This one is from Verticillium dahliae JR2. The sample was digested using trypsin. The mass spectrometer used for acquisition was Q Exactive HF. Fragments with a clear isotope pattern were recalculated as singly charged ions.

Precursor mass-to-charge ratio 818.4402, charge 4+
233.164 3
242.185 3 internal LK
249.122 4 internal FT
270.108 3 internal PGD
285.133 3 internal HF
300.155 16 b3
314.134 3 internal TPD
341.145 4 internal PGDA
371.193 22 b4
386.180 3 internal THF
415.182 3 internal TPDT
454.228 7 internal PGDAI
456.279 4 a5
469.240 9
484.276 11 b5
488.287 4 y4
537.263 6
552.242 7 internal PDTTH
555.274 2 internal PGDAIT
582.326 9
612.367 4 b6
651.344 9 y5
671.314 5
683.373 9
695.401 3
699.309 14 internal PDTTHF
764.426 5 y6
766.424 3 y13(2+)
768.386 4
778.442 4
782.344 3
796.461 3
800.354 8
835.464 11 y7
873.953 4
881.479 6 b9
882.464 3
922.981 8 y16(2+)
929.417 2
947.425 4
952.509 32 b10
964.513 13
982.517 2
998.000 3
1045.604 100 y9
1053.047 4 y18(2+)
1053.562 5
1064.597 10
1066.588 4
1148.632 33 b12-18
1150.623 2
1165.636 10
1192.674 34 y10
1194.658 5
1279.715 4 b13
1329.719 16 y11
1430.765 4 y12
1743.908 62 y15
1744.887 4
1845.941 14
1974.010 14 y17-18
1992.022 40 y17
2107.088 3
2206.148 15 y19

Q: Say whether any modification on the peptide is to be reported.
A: No, none to report.

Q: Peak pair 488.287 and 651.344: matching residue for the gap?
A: The separation is 163.057, consistent with tyrosine (Y) at residue mass 163.063.

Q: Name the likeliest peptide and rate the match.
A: AIDALKPGDAITIFTPDTTHFPIALYAIER [near certain]

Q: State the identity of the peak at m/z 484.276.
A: You are looking at b5 at m/z 484.276, which corresponds to the first 5 residues (AIDAL), charge 1+.

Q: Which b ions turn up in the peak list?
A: b3, b4, b5, b6, b9, b10 and b13.

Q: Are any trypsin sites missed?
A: None.

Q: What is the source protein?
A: Gfo/Idh/MocA-like oxidoreductase N-terminal domain-containing protein (BJF96_g6071, A0A2J8C1F0), residues 99 to 128.